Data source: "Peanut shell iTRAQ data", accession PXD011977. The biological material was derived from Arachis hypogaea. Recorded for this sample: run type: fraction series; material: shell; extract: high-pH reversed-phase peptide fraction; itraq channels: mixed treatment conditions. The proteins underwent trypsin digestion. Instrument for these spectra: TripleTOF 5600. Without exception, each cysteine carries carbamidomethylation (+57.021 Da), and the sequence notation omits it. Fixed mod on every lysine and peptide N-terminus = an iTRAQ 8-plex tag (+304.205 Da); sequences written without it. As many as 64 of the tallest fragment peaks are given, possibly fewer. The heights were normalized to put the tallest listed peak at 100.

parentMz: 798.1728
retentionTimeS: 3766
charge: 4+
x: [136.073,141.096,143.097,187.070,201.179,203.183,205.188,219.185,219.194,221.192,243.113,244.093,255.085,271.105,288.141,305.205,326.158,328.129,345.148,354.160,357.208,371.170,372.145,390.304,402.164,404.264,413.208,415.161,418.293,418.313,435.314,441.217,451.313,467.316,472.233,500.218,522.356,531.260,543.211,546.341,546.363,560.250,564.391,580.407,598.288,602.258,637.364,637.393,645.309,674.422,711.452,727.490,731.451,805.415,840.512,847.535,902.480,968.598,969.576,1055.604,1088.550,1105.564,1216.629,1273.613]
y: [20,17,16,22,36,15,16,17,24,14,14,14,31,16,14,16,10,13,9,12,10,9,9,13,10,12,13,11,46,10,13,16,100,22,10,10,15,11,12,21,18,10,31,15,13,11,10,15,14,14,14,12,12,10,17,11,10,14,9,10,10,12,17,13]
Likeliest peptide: LQQGGGGGEQGGFLGM[+15.9949]VGSLAQEFLK
Confidence in the match: 0.90
Also possible: none
Mods: oxidation on M16 | Elemental formula: C126[13C]14H225N37[15N]2O43S | Theoretical neutral mass: 3188.6750 Da | Intensity explained: 29% | Cleavages seen: 10 of 25 | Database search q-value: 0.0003 | Protein match: Peptidase C14 caspase domain-containing protein (Ahy_B01g056446, A0A445AYU9) | Measured neutral mass: 3188.662 Da
What each peak is: {"y1 +K": 451.31, "y2 +L": 564.39, "y4 +EF": 840.51, "b1 +L": 418.29, "b2 +Q": 546.36, "b3 +Q": 674.42, "b7": 902.48, "b9 +GE": 1088.55, "b10 +Q": 1216.63, "b11 +G": 1273.61, "a1": 390.30, "int(GGE)": 244.09}